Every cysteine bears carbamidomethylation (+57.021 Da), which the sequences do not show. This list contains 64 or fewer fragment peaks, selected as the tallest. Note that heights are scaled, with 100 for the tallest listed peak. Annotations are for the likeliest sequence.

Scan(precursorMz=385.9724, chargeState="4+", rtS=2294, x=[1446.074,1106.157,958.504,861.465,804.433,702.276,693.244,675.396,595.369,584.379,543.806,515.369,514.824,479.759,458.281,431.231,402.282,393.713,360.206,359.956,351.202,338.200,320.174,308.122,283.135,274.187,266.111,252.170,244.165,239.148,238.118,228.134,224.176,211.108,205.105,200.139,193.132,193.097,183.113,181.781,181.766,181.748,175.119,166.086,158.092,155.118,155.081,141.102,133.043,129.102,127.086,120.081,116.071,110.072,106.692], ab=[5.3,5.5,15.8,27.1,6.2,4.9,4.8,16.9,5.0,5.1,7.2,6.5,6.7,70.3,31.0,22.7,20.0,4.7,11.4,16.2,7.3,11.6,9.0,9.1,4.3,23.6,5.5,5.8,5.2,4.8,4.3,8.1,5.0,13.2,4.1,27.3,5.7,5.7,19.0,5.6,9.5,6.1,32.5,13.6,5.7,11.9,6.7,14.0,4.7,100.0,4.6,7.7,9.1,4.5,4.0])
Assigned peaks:
175.119: y1 +R
274.187: y2 +V
402.282: y3 +K
515.369: y4 +L
675.396: y5 +C
338.200: y5(2+)
804.433: y6 +E
861.465: y7 +G
431.231: y7(2+)
958.504: y8 +P
479.759: y8(2+)
320.174: y8(3+)
543.806: y9(2+) +K
228.134: b2 +NL
158.092: y1-NH3
193.132: y3-NH3(2+)
393.713: y6-H2O(2+)
211.108: b2-NH3
200.139: a2
127.086: int PG-CO
155.081: int PG
133.043: imm. C(cam)
Likeliest peptide: NLNLKPGECLKVR
Assignment confidence: near certain, 99%
Other contenders: none found
Chemical formula: C66H117N21O19S
Calculated monoisotopic mass: 1539.8555 Da
Matched intensity: 49%
Backbone bonds with an ion: 10 of 12
Source protein: Galectin-1 (Lgals1, P16045)
Protein positions: 9-21
Organism: Mus musculus
Neutral mass: 1539.860 Da
Specificity: one end was not made by the enzyme

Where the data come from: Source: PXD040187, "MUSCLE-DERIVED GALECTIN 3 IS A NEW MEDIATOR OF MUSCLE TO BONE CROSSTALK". Taxonomy: Mus musculus. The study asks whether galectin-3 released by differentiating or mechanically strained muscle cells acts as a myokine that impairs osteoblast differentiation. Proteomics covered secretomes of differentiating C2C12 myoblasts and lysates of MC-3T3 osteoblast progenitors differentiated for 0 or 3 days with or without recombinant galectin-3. For digestion, trypsin was used. Data were collected on Q Exactive.